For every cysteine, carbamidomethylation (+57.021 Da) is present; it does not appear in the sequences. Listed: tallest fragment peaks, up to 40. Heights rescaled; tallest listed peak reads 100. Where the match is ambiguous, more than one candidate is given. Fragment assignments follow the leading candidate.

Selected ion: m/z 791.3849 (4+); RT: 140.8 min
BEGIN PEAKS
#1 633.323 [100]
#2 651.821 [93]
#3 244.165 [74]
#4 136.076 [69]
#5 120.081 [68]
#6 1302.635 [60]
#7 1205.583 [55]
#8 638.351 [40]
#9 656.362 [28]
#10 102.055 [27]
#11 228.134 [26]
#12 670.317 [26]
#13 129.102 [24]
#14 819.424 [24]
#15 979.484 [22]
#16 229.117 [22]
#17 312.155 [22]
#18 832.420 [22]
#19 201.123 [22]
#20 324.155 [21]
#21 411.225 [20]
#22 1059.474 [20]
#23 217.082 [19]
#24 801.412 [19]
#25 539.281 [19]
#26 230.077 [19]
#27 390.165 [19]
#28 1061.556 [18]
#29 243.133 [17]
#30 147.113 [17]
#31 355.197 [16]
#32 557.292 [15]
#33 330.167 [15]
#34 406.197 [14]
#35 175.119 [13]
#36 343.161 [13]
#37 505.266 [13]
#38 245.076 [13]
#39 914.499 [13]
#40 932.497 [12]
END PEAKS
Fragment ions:
a1	102.06
imm(F)	120.08
y1-H2O	129.10
imm(Y)	136.08
y1	147.11
SI internal	201.12
b2	217.08
VQ internal	228.13
EV internal	229.12
ND internal	230.08
IE internal	243.13
y2	244.17
DE internal	245.08
b3-H2O	312.16
PPE internal	324.16
b3	330.17
y3-H2O	355.20
PYE internal	390.17
YIE internal	406.20
b4-H2O	411.23
VYIE internal	505.27
b5-H2O	539.28
b5	557.29
y5	633.32
b6-H2O	638.35
y11²⁺	651.82
b6	656.36
PPEFAQ internal	670.32
b7-H2O	801.41
b7	819.42
y7	832.42
b8-H2O	914.50
y8	979.48
b9	1061.56
y10	1205.58
y11	1302.64
Call: ESIVQVYIEVLDENDNPPEFAQPYEPK (0.99)
Molecular formula: C143H212N32O49
Calculated mass: 3161.5081 Da
Precursor error: +0.8 ppm
Bonds covered: 13 of 26
Protein match: Cadherin-5 (Cdh5, P55284)

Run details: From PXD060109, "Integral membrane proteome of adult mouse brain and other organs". The sample comes from Mus musculus. Proteolytic enzyme: trypsin.